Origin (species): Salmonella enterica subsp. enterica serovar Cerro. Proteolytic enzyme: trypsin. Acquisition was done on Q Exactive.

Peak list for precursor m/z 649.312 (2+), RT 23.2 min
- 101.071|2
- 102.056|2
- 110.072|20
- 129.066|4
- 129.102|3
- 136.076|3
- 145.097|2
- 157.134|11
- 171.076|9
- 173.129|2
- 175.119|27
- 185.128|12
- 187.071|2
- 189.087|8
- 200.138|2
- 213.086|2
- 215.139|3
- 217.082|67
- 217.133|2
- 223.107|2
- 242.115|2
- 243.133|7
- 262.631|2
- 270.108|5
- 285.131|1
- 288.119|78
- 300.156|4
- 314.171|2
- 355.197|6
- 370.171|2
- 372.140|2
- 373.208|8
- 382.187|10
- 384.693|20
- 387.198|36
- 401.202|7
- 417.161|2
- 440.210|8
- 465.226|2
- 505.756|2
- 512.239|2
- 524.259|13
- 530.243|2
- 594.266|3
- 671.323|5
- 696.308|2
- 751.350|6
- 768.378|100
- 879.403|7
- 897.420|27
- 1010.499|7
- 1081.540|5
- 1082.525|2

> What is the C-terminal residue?
Residue: arginine (R).

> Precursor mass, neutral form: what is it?
1296.609 Da. Working: subtract the proton mass 1.00728 from the m/z, then multiply by 2.

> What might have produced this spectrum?
TDALEPFHPDR
Assignment confidence: 99%

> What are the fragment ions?
102.06 immonium E | 110.07 immonium H | 157.13 AL-CO internal | 175.12 y1 | 185.13 AL internal | 187.07 DA internal | 189.09 a2 | 213.09 PD internal | 215.14 LE-CO internal | 217.08 b2 | 243.13 LE internal | 270.11 b3-H2O | 288.12 b3 | 300.16 DAL internal | 314.17 ALE internal | 370.17 y3-NH3 | 373.21 a4 | 382.19 PFH internal | 384.69 y6++ | 387.20 y3 | 401.20 b4 | 440.21 y7-H2O++ | 505.76 y8++ | 512.24 b5-H2O | 524.26 y4 | 530.24 b5 | 594.27 PFHPD internal | 671.32 y5 | 751.35 y6-NH3 | 768.38 y6 | 879.40 y7-H2O | 897.42 y7 | 1010.50 y8 | 1081.54 y9

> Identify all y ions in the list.
y1, y3, y4, y5, y6, y7, y8 and y9.